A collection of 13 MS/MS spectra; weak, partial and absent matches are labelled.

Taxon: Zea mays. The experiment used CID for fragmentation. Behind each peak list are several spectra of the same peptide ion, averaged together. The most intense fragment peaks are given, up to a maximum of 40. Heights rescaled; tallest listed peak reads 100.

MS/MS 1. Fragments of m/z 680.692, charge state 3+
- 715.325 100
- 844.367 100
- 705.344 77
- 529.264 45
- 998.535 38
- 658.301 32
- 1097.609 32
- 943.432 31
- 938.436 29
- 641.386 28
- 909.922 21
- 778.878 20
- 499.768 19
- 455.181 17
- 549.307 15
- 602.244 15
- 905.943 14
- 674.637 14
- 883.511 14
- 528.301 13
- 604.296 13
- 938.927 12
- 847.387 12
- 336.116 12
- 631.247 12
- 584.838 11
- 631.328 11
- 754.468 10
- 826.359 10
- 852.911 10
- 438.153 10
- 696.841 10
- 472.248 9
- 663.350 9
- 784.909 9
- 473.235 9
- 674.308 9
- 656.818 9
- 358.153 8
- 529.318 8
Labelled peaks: y4 472.248, y5 +G 529.264, y6 +E 658.301, y7 +G 715.325, y8 +E 844.367, y9 +V 943.432, b6 528.301, b7 +I 641.386, b8 +L 754.468, b9 +E 883.511, b10 +D 998.535, b10^2+ 499.768, b11 +V 1097.609, b11^2+ 549.307, b13^2+ +VE 663.350, b16^2+ +GEG 784.909, y8-H2O 826.359, int. LED 358.153
Peptide: KVGSGVILEDVVEGEGPEAR
Certainty: 99%

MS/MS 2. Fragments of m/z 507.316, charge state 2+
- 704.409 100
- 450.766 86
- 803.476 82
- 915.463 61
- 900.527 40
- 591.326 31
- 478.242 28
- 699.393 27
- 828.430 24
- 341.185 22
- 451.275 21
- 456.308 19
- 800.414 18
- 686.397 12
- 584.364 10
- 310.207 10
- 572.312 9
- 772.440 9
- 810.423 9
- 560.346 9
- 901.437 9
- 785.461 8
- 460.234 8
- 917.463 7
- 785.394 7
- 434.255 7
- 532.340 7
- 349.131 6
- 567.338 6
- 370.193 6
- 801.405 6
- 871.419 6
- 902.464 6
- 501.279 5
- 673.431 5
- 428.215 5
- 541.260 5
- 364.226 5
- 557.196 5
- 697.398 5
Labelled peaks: y3 +HGK 341.185, y4 +H 478.242, y5 +L 591.326, y6 +L 704.409, y7 +V 803.476, y8 +P 900.527, y8^2+ 450.766, b3 +IPV 310.207, b6 +LLH 673.431, b8^2+ +HG 434.255, y4-H2O 460.234, int. LLH 364.226, int. LLHH 501.279, int. PVLLH 560.346, int. PVLLHH 697.398, y8^2+ M+1 451.275
Peptide: IPVLLHHGK
Certainty: 99%

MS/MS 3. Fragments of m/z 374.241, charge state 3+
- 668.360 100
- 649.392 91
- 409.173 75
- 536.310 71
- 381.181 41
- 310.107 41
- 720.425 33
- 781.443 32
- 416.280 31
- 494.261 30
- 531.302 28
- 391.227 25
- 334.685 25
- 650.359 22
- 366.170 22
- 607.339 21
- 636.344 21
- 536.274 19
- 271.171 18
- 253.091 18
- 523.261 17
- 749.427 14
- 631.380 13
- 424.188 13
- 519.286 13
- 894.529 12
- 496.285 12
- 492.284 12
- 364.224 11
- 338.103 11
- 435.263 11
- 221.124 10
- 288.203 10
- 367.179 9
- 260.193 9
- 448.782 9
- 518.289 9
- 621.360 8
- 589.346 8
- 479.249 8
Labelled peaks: y2 +IK 260.193, y4 +GV 416.280, y5 +D 531.302, y6 +H 668.360, y6^2+ 334.685, y7 +I 781.443, y7^2+ 391.227, y8 +L 894.529, y6-H2O 650.359, int. HDG 310.107, int. LIH 364.224, int. IHD 366.170, int. HDGV 409.173, int. LIHD 479.249, int. IHD M+1 367.179
Peptide: ILLIHDGVIK
Certainty: 99%

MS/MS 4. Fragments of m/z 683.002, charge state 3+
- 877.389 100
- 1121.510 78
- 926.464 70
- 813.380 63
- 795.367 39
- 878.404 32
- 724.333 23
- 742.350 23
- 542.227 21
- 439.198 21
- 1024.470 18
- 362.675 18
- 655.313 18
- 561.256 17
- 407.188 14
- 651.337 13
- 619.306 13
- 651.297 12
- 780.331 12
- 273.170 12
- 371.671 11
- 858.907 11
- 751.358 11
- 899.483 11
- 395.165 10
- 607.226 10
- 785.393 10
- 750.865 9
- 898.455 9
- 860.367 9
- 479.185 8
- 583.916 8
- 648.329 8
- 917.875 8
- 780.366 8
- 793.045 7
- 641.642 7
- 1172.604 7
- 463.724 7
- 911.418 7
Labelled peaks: y5 651.297, y6 +E 780.331, y7 +P 877.389, y7^2+ 439.198, y8 +F 1024.470, y9 +P 1121.510, y9^2+ 561.256, b4 395.165, b5 +F 542.227, b6 +I 655.313, b7 +S 742.350, b7^2+ 371.671, b8 +A 813.380, b8^2+ 407.188, b9 +L 926.464, b9^2+ 463.724, b14^2+ 780.366, y7-NH3 860.367, b7-H2O 724.333, b7-H2O^2+ 362.675, b8-H2O 795.367, a8 785.393, a9 898.455, y7 M+1 878.404
Peptide: HGAEFISALPFPEYTDPR
Certainty: 99%

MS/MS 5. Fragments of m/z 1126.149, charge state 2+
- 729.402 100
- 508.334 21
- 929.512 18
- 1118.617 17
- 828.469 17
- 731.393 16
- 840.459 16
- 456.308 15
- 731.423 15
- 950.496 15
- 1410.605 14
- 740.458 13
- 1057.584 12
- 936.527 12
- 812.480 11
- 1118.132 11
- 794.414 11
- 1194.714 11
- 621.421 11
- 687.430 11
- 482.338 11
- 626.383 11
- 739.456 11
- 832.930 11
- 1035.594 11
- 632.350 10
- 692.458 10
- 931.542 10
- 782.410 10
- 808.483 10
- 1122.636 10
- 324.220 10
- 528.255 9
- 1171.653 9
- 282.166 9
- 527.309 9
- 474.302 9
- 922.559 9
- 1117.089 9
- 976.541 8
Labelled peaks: y6 632.350, y7 +P 729.402, y8 +V 828.469, y9 +T 929.512, y10 +Q 1057.584, y19^2+ 976.541, b7 626.383, b8 +L 739.456, b12 1194.714, y5-H2O 527.309, y16-NH3^2+ 840.459, b10-H2O 950.496
Peptide: ISVALAALDNLLQTVPSAVLDK
Certainty: 90%

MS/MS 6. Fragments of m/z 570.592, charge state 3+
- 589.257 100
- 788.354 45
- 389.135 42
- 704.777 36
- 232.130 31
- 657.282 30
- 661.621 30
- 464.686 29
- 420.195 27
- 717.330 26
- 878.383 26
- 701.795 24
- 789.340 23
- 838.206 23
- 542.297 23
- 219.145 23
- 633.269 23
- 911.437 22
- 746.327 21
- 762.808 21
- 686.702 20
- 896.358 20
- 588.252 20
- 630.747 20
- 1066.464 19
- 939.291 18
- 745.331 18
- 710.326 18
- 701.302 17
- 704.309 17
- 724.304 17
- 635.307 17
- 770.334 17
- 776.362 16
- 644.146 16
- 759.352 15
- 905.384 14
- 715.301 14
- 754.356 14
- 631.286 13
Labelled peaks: y2 +GR 232.130, y6 589.257, y7 +Q 717.330, y8 +A 788.354, y14^2+ 745.331, b7 759.352, y8-H2O 770.334, y11-H2O^2+ 588.252, y13-NH3^2+ 701.302, b8-NH3 905.384, y13-NH3^2+ M+1 701.795
Peptide: GYAPQQNYAQGGQDGR
Certainty: 90%

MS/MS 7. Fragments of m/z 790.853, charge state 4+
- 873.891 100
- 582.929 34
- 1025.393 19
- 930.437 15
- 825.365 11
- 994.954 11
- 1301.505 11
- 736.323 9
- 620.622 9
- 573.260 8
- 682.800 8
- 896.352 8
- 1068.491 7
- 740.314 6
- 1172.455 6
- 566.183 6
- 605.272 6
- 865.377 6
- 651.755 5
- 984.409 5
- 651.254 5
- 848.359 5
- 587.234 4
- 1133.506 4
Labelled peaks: y5 605.272, y7 +QD 848.359, y11^2+ 682.800, y12^2+ +D 740.314, y14^2+ +AV 825.365, y15^2+ +P 873.891, y15^3+ 582.929, y16^2+ +L 930.437, y16^3+ 620.622, y17^2+ +E 994.954, y18^2+ +F 1068.491, b5 573.260, b6 +Y 736.323, b7 +C(cam) 896.352, b8 +E 1025.393, b9 +F 1172.455, b10 +E 1301.505, y15-NH3^2+ 865.377, int. C(cam)EFE 566.183
Peptide: IVAC(cam)EYC(cam)EFELPAVDLHEHQDVC(cam)GNR
Certainty: 90%

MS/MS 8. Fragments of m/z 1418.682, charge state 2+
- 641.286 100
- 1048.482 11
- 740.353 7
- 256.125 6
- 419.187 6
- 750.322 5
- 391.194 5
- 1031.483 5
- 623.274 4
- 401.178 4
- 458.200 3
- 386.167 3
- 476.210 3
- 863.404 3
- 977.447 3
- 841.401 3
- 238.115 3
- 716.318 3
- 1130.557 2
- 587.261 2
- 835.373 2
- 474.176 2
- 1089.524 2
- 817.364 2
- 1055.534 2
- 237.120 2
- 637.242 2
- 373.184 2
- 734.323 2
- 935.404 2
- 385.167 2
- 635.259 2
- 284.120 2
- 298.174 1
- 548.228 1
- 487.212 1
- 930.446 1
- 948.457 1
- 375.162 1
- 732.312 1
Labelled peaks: y3 +YGF 386.167, y4 +T 487.212, y6 +PG 641.286, y7 +V 740.353, y8 +T 841.401, y10 +TL 1055.534, b5 587.261, b6 +Y 750.322, b7 +L 863.404, b8 +N 977.447, b9 +A 1048.482, y6-H2O 623.274, b6-H2O 732.312, int. PGT-H2O 238.115, int. PGT 256.125, int. PGE 284.120, int. TVP 298.174, int. PGET 385.167, int. YLN 391.194, int. PGTY 419.187, int. SQEE 474.176, int. PGTYG 476.210, int. PGETY 548.228, int. PGETYS 635.259
Peptide: ISQEEYLNAPGETYSVTLTVPGTYGF
Certainty: 90%

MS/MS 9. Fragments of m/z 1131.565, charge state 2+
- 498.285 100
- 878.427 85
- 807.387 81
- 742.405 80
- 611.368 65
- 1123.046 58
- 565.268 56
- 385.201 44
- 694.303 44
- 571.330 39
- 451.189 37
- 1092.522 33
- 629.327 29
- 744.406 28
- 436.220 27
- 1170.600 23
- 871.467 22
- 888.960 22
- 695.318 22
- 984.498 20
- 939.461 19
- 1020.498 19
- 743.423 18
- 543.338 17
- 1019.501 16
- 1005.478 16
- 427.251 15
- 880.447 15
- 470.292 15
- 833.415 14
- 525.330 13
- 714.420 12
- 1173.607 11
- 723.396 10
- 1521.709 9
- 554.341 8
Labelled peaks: y3 +FNR 436.220, y4 +E 565.268, y5 +E 694.303, y6 +L 807.387, y7 +A 878.427, y9 +DV 1092.522, y15^2+ 939.461, b4 385.201, b5 +I 498.285, b6 +L 611.368, b7 +M 742.405, b9 +QN 984.498, b10 +W 1170.600, a5 470.292, a7 714.420, precursor-NH3^2+ 1123.046, int. AEIL 427.251
Peptide: LAAEILMQNWDVALEEFNR
Certainty: 99%

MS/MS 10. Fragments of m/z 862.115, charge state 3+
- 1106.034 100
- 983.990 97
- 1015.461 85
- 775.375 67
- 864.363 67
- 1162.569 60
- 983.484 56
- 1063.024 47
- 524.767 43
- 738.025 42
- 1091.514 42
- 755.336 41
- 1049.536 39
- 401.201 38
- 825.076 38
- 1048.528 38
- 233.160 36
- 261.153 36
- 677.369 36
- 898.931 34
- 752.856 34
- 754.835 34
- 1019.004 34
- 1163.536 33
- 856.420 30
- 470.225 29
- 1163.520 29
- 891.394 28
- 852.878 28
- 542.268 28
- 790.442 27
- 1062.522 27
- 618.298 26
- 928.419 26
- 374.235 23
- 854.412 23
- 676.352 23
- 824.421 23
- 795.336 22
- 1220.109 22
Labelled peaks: y6 618.298, y8 +HV 854.412, y10 +PP 1048.528, y10^2+ 524.767, y14^2+ 752.856, y18^2+ 983.484, y19^2+ +A 1019.004, y20^2+ +S 1062.522, y21^2+ +S 1106.034, y22^2+ +I 1162.569, y22^3+ 775.375, b2 +LF 261.153, b3 +I 374.235, b7 676.352, b18^2+ 983.990, a2 233.160, precursor-NH3^3+ 856.420, y10 M+1 1049.536, y20^2+ M+1 1063.024
Peptide: LFISSAGIYKPTEEPPHVEGDAVK
Certainty: 90%

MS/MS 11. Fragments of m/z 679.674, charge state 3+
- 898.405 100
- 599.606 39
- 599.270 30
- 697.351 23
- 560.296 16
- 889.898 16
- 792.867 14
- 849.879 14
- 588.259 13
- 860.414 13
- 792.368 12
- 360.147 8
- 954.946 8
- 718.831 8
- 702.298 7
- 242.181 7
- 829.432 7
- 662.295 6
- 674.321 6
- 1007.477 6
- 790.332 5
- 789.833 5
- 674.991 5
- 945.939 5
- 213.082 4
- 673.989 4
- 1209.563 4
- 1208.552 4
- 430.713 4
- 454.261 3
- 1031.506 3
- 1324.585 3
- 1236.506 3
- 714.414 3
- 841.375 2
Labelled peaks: y5 560.296, y6 +H 697.351, y7 +Y 860.414, y7^2+ 430.713, y8 +F 1007.477, y10 +NS 1208.552, y11^2+ +D 662.295, y12^2+ +L 718.831, y13^2+ +F 792.368, y14^2+ +D 849.879, y15^2+ +P 898.405, y15^3+ 599.270, y16^2+ +I 954.946, b2 +KI 242.181, b4 +PD 454.261, b6 +FL 714.414, b7 +D 829.432, b16^2+ 945.939, y14-NH3^2+ 841.375, y15-NH3^2+ 889.898, precursor-NH3^3+ 673.989, int. PD 213.082, int. PDF 360.147, int. PDFLD 588.259, int. PDFLDN 702.298, y15^3+ M+1 599.606, precursor-NH3^3+ M+1 674.321, y13^2+ M+1 792.867, y10 M+1 1209.563
Peptide: KIPDFLDNSFYHN(deam)NLAK
Certainty: 50%
Close rivals: KIPDFLDNSFYHNN(deam)LAK (confidence 50%)
The site of the modification is ambiguous.

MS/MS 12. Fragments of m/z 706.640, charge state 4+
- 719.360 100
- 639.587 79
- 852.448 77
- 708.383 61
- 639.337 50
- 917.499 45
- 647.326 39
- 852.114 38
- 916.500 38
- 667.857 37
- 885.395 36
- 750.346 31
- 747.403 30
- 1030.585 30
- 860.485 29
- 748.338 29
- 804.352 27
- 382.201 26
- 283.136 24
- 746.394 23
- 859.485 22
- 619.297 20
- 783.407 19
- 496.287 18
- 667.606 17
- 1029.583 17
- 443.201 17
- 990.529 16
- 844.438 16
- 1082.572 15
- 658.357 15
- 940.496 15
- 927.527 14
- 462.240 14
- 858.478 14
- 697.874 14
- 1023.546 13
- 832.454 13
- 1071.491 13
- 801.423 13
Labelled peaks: y6 619.297, y7 +E 748.338, y8 +H 885.395, y8^2+ 443.201, y10 +SV 1071.491, y14^2+ 719.360, y15^2+ +K 783.407, y21^2+ 1082.572, y25^3+ 852.114, y25^4+ 639.337, y26^4+ +L 667.606, b9 832.454, b10-H2O 927.527, b21-H2O^2+ 1029.583, int. PGHVA 462.240, y25^4+ M+1 639.587, y26^4+ M+1 667.857, y25^3+ M+1 852.448
Peptide: GVLPGHVATIAELKPGVLSVHEGNDVSK
Certainty: 90%

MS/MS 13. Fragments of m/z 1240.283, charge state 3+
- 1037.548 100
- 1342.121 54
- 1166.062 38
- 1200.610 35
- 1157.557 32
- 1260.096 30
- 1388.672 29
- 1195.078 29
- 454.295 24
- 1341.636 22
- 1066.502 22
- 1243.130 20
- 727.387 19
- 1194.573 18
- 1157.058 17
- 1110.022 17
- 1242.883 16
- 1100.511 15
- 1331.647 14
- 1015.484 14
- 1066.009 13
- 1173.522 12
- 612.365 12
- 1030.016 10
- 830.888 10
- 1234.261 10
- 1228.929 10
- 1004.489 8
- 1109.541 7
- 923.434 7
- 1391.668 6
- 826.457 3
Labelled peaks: y4 454.295, y6 +GT 612.365, y7 +D 727.387, y8 +V 826.457, y10 +PN 1037.548, y11 +Y 1200.610, y12 +M 1331.647, y13 +G 1388.672, y20^2+ 1030.016, b8 1004.489, b14^2+ 830.888, b18^2+ 1015.484, b19^2+ +T 1066.009, b21^2+ +SL 1166.062, b22^2+ +G 1194.573, b23^2+ +M 1260.096, b24^2+ +Y 1341.636, b20-H2O^2+ 1100.511, b21-H2O^2+ 1157.058, b21-NH3^2+ 1157.557, precursor-H2O^3+ 1234.261, b19^2+ M+1 1066.502, b22^2+ M+1 1195.078, b24^2+ M+1 1342.121
Peptide: LEDLETFRPEEGMILANATSLGMYPNVDGTPIPK
Certainty: 90%